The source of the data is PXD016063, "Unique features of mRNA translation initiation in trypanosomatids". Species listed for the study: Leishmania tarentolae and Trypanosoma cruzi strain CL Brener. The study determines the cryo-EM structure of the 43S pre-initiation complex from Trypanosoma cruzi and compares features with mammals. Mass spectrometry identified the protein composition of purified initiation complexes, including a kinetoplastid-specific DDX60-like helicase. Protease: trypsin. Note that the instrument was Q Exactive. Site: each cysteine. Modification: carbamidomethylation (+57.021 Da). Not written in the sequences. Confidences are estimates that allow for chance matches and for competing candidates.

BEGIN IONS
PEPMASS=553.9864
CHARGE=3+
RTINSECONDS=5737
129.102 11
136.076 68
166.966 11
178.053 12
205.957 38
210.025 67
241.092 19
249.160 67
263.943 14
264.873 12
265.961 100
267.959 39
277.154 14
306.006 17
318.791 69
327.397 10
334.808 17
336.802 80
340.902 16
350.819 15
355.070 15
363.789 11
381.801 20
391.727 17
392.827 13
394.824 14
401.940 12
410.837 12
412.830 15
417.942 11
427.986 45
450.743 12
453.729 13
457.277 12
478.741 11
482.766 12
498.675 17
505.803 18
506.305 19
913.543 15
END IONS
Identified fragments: y9 (913.543); y9++ (457.277); y10++ (505.803); b2 (277.154); y1-H2O (129.102); a2 (249.160); immonium Y (136.076); y10++ 13C (506.305)
Suggested sequence: YIYLPPPGAALTQKK, probability 0.60; or something else, probability 0.40
Neutral mass: 1658.937 Da